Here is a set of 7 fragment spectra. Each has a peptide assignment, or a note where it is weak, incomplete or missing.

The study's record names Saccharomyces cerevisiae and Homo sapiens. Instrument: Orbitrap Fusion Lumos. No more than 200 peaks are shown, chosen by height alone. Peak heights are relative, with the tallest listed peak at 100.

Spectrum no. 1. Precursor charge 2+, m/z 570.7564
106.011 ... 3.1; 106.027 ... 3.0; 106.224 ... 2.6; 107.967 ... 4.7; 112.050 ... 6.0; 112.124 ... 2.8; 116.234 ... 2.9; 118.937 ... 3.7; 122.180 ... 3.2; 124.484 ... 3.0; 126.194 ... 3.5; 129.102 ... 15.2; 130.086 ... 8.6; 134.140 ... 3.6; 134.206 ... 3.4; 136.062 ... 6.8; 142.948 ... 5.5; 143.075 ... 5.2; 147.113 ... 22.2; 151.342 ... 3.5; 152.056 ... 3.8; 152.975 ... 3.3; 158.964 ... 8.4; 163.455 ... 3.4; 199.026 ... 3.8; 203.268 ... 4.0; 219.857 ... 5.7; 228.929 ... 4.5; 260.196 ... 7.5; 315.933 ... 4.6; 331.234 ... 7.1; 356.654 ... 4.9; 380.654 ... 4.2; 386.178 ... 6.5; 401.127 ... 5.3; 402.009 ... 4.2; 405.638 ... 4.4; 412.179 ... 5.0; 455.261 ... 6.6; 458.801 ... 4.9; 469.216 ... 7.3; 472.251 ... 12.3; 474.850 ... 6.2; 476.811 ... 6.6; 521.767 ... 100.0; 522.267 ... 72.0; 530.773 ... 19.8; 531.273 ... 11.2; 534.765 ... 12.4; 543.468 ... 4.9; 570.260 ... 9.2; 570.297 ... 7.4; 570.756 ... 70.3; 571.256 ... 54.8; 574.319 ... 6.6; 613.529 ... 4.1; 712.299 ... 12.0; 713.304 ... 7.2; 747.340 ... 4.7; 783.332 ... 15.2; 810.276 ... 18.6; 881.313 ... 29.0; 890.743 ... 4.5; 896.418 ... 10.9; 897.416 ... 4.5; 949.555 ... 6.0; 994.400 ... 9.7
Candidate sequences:
  RGGDT[Phospho]QDAIK | high
Precursor mass error: +0.9 ppm; Matched intensity: 67%; Neutral mass: 1139.498 Da; Residues whose order the peaks leave open: R1-D4, Q6-D7
Marked peaks: 129.102 y1-H2O | 130.086 y1-NH3 | 147.113 y1 | 260.196 y2 | 331.234 y3 | 356.654 b7-H3PO4^2+ | 386.178 b4 | 405.638 b7^2+ | 469.216 b5-H3PO4 | 521.767 parent-H3PO4^2+ | 522.267 parent-H3PO4^2+ isotope | 570.756 parent^2+ | 571.256 parent^2+ isotope | 574.319 y5 | 712.299 b7-H3PO4 | 713.304 b7-H3PO4 isotope | 783.332 b8-H3PO4 | 810.276 b7 | 881.313 b8 | 896.418 b9-H3PO4 | 897.416 b9-H3PO4 isotope | 994.400 b9

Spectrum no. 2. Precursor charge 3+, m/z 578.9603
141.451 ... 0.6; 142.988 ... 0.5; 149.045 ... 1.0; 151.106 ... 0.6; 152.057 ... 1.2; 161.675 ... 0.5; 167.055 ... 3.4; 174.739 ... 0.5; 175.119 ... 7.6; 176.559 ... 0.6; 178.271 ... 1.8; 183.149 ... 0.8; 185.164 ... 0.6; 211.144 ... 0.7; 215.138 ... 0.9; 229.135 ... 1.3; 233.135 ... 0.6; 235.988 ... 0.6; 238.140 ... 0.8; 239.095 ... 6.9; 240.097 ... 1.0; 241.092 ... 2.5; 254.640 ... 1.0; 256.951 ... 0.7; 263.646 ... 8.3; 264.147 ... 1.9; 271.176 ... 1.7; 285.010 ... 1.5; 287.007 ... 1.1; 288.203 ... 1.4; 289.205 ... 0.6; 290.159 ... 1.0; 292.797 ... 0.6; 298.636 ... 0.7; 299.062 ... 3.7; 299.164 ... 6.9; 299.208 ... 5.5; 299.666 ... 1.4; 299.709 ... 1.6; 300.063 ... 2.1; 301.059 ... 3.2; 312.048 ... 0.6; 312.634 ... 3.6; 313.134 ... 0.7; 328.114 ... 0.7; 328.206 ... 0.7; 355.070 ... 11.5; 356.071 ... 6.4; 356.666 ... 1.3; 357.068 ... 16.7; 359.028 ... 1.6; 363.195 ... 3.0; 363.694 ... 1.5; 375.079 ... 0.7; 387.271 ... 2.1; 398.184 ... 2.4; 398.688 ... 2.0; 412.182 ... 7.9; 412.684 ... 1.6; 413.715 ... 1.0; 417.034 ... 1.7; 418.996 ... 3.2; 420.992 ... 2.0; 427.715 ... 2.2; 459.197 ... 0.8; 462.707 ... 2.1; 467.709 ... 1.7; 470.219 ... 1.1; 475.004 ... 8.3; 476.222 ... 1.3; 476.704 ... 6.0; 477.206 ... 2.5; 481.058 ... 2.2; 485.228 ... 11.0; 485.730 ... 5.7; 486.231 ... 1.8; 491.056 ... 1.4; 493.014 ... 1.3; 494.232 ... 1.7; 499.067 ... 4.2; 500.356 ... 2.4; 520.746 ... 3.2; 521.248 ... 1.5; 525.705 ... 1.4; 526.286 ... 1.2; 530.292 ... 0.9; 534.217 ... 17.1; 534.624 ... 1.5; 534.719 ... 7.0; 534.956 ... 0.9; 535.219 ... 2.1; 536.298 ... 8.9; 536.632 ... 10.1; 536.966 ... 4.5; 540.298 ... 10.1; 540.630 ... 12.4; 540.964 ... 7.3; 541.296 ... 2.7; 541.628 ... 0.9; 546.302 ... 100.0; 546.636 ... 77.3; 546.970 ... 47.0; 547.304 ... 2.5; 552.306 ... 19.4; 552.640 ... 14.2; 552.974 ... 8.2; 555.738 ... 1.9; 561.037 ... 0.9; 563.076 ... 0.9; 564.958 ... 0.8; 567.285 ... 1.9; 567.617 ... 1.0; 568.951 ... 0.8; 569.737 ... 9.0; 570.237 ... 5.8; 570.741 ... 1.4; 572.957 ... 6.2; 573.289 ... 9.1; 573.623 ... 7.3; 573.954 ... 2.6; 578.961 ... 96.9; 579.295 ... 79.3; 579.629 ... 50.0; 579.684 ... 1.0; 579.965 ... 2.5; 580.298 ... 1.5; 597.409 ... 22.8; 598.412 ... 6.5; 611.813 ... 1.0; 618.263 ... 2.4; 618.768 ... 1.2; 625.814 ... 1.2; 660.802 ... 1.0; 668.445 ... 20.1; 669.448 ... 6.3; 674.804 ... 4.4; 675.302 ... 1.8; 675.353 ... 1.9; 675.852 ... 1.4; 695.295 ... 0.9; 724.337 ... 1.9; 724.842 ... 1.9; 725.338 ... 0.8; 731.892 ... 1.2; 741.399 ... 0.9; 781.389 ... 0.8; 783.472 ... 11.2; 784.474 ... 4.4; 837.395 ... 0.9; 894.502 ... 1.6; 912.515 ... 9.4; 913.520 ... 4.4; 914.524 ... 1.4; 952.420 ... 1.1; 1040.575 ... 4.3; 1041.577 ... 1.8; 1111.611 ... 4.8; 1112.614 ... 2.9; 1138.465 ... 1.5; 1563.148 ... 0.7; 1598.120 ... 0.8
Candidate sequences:
  GRRSS[Phospho]AQEDAPIVIR | medium
  GRRS[Phospho]SAQEDAPIVIR | very low
Neutral mass: 1733.859 Da
Marked peaks, assuming the first: 175.119 y1 | 183.149 int. PI-CO | 211.144 int. PI | 229.135 b4^2+ | 263.646 b5-H3PO4^2+ | 264.147 b5-H3PO4^2+ isotope | 271.176 y2-NH3 | 288.203 y2 | 289.205 y2 isotope | 299.164 b6-H3PO4^2+ | 299.208 y5^2+ | 299.666 b6-H3PO4^2+ isotope | 299.709 y5^2+ isotope | 312.634 b5^2+ | 313.134 b5^2+ isotope | 363.195 b7-H3PO4^2+ | 363.694 b7-H3PO4^2+ isotope | 387.271 y3 | 412.182 b7^2+ | 412.684 b7^2+ isotope | 427.715 b8-H3PO4^2+ | 476.704 b8^2+ | 477.206 b8^2+ isotope | 485.228 b9-H3PO4^2+ | 485.730 b9-H3PO4^2+ isotope | 486.231 b9-H3PO4^2+ 2nd isotope | 500.356 y4 | 520.746 b10-H3PO4^2+ | 521.248 b10-H3PO4^2+ isotope | 525.705 b9-NH3^2+ | 526.286 b5-H3PO4 | 534.217 b9^2+ | 534.719 b9^2+ isotope | 535.219 b9^2+ 2nd isotope | 546.302 parent-H3PO4^3+ | 546.636 parent-H3PO4^3+ isotope | 546.970 parent-H3PO4^3+ 2nd isotope | 547.304 parent-H3PO4^3+ 3rd isotope | 569.737 b10^2+ | 570.237 b10^2+ isotope | 570.741 b10^2+ 2nd isotope | 572.957 parent-H2O^3+ | 573.289 parent-NH3^3+ | 573.623 parent-NH3^3+ isotope | 573.954 parent-NH3^3+ 2nd isotope | 578.961 parent^3+ | 579.295 parent^3+ isotope | 579.629 parent^3+ 2nd isotope | 579.965 parent^3+ 3rd isotope | 597.409 y5 | 598.412 y5 isotope | 618.263 b11^2+ | 618.768 b11^2+ isotope | 625.814 b12-H3PO4^2+ | 668.445 y6 | 669.448 y6 isotope | 674.804 b12^2+ | 675.302 b12^2+ isotope | 675.353 b13-H3PO4^2+ | 675.852 b13-H3PO4^2+ isotope | 695.295 b6 | 724.337 b13^2+ | 724.842 b13^2+ isotope | 725.338 b13^2+ 2nd isotope | 731.892 b14-H3PO4^2+ | 783.472 y7 | 784.474 y7 isotope | 894.502 y8-H2O | 912.515 y8 | 913.520 y8 isotope | 914.524 y8 2nd isotope | 1040.575 y9 | 1041.577 y9 isotope | 1111.611 y10 | 1112.614 y10 isotope | 1138.465 b10

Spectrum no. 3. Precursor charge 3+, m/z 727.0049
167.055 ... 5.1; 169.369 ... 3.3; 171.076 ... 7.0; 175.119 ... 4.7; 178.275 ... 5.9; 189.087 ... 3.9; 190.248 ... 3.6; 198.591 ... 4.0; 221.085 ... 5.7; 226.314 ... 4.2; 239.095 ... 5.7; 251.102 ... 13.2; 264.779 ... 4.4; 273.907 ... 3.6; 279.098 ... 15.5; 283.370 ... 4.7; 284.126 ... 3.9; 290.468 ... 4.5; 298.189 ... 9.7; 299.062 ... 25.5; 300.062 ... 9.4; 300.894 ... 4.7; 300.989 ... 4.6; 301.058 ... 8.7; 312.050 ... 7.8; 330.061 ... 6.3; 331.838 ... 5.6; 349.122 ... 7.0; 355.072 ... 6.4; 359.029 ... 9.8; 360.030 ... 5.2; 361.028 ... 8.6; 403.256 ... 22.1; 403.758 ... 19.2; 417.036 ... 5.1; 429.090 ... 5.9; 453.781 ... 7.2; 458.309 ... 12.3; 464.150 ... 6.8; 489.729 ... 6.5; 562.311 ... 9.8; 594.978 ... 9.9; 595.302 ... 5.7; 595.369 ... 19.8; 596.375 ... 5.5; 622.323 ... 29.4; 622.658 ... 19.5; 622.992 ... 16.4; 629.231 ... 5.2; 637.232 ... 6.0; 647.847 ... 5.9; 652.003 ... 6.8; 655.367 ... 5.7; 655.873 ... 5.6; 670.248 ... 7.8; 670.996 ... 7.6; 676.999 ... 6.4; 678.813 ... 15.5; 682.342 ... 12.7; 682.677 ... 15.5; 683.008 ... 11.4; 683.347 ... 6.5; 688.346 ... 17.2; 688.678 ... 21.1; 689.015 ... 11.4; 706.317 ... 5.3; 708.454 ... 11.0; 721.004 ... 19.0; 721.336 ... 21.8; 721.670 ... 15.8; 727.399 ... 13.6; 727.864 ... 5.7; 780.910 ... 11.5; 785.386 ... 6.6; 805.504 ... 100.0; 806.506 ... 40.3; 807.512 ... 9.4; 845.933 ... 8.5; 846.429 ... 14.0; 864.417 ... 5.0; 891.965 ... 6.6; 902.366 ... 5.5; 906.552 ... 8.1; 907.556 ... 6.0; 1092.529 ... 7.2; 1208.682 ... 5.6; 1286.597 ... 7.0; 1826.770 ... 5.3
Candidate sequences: no reliable match
Neutral mass: 2177.993 Da

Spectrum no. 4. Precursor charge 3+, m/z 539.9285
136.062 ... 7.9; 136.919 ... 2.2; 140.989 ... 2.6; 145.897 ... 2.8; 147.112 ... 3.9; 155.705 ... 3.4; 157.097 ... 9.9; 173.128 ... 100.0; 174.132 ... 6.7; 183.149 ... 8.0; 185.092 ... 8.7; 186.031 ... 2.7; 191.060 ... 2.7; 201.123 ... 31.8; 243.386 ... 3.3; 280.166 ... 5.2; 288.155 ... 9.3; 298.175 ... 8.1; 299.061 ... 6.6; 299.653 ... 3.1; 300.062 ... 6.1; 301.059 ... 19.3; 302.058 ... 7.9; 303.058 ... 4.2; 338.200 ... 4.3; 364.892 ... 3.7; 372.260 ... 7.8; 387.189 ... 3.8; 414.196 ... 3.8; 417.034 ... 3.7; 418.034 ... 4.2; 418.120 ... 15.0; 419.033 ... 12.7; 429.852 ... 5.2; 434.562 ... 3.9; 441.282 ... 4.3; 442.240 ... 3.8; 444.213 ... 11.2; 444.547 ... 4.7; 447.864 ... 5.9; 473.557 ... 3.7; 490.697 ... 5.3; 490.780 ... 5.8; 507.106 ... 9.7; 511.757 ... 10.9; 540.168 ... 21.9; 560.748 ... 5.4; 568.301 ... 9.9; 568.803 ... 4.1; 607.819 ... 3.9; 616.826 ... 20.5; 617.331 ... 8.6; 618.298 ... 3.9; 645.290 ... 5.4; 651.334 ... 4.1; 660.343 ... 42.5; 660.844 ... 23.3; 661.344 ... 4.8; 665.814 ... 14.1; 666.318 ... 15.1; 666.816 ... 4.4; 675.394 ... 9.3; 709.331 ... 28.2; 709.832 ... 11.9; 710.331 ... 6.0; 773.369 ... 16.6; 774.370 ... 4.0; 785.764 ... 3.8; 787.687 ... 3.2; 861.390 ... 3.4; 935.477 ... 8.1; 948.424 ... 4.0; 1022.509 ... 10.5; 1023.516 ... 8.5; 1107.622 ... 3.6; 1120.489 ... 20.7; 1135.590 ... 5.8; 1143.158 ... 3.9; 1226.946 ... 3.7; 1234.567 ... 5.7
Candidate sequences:
  SISPLSMEPHS[Phospho]PKK | high
Precursor mass error: +0.2 ppm; Matched intensity: 68%; Neutral mass: 1616.764 Da; Residues whose order the peaks leave open: S1-I2, P4-L5, S6-E8, P9-S11, P12-K13
Marked peaks: 147.112 y1 | 157.097 int. SP-CO | 173.128 a2 | 174.132 a2 isotope | 185.092 int. SP | 201.123 b2 | 280.166 int. ISP-H2O | 288.155 b3 | 298.175 int. ISP | 338.200 y6-H3PO4^2+ | 372.260 y3 | 387.189 y6^2+ | 441.282 y4-H3PO4 | 444.213 y11^3+ | 444.547 y11^3+ isotope | 511.757 y9-H3PO4^2+ | 560.748 y9^2+ | 568.301 y10-H3PO4^2+ | 568.803 y10-H3PO4^2+ isotope | 616.826 y11-H3PO4^2+ | 617.331 y11-H3PO4^2+ isotope | 660.343 y12-H3PO4^2+ | 660.844 y12-H3PO4^2+ isotope | 661.344 y12-H3PO4^2+ 2nd isotope | 665.814 y11^2+ | 666.318 y11^2+ isotope | 666.816 y11^2+ 2nd isotope | 675.394 y6-H3PO4 | 709.331 y12^2+ | 709.832 y12^2+ isotope | 710.331 y12^2+ 2nd isotope | 773.369 y6 | 774.370 y6 isotope | 935.477 y8-H3PO4 | 1022.509 y9-H3PO4 | 1023.516 y9-H3PO4 isotope | 1120.489 y9 | 1135.590 y10-H3PO4

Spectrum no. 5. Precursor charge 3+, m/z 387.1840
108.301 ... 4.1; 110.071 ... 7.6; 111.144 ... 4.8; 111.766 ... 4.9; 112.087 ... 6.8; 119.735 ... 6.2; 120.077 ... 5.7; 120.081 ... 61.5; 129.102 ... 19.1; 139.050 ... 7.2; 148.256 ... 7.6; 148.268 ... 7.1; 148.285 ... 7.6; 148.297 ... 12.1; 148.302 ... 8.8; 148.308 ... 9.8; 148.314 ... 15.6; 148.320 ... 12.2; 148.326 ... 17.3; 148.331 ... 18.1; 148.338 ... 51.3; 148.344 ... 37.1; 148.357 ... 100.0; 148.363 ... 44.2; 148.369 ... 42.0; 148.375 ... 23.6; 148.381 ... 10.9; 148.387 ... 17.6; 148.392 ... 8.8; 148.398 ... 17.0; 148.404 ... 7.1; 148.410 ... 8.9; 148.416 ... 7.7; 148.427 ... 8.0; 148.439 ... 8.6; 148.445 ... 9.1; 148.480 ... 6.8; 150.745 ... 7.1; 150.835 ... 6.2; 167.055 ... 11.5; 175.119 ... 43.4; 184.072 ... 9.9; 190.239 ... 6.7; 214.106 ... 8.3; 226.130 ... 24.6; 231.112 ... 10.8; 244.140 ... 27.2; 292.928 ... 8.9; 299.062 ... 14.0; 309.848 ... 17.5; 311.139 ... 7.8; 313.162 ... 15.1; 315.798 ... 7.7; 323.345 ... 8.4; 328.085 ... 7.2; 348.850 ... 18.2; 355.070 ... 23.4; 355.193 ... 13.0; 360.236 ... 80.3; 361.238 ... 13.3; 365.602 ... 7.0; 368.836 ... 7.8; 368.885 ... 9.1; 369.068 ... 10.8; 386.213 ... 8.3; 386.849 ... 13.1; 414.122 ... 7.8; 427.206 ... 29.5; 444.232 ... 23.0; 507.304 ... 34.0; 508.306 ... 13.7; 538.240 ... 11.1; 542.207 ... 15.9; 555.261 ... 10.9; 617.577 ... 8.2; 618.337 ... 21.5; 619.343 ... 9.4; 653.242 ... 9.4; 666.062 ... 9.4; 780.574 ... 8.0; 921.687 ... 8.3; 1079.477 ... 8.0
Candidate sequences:
  RSS[Phospho]NQFGKR | medium
  RS[Phospho]SNQFGKR | very low
Neutral mass: 1158.530 Da
Marked peaks, assuming the first: 112.087 imm. R-NH3 | 120.081 imm. F | 175.119 y1 | 214.106 b4-H3PO4^2+ | 226.130 b2-H2O | 244.140 b2 | 313.162 b3-H3PO4 | 360.236 y3 | 361.238 y3 isotope | 427.206 b4-H3PO4 | 444.232 b8-H3PO4^2+ | 507.304 y4 | 508.306 y4 isotope | 555.261 b5-H3PO4 | 618.337 y5-NH3 | 619.343 y5-NH3 isotope | 653.242 b5

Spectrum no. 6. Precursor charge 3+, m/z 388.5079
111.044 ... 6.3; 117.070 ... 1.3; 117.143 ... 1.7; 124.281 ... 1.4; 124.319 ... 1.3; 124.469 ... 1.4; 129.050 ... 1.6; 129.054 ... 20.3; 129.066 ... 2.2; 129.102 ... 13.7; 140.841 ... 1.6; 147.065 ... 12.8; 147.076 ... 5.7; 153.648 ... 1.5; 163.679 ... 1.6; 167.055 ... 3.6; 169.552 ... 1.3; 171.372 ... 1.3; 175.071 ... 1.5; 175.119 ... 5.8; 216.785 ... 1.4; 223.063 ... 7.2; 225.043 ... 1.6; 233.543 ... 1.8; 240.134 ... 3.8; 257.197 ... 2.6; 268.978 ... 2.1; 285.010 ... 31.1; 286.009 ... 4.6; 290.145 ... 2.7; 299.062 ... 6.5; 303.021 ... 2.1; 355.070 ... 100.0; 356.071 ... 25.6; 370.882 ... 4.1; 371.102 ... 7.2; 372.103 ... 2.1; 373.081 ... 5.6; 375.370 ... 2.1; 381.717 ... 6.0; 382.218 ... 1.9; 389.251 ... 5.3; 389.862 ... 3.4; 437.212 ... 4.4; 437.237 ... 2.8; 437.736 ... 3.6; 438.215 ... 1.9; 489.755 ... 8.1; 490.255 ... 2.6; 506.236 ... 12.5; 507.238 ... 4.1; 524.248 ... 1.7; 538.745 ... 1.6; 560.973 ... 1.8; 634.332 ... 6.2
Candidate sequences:
  SSEKKS[Phospho]FDR | high
Precursor mass error: -0.1 ppm; Matched intensity: 18%; Neutral mass: 1162.502 Da; Residues whose order the peaks leave open: E3-S6
Marked peaks: 147.076 a2 | 175.071 b2 | 175.119 y1 | 290.145 y2 | 381.717 y6-H3PO4^2+ | 382.218 y6-H3PO4^2+ isotope | 437.212 y3 | 438.215 y3 isotope | 489.755 y8-H3PO4^2+ | 490.255 y8-H3PO4^2+ isotope | 506.236 y4-H3PO4 | 507.238 y4-H3PO4 isotope | 538.745 y8^2+ | 634.332 y5-H3PO4

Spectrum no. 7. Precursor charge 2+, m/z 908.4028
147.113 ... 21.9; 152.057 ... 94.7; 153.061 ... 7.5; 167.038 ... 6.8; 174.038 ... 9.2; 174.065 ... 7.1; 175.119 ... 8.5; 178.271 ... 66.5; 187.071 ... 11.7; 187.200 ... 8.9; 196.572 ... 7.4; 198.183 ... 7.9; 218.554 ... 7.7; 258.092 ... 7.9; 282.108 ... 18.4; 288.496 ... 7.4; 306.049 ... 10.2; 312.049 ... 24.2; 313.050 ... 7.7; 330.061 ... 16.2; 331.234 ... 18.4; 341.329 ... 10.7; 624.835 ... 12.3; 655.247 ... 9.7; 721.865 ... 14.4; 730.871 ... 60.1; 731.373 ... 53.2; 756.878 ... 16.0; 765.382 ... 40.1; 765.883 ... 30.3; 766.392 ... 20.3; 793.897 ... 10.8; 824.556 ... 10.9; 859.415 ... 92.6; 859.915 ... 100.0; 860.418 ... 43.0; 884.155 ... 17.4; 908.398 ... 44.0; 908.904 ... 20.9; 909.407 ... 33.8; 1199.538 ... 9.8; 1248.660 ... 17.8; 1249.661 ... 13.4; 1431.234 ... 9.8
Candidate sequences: none found
Neutral mass: 1814.791 Da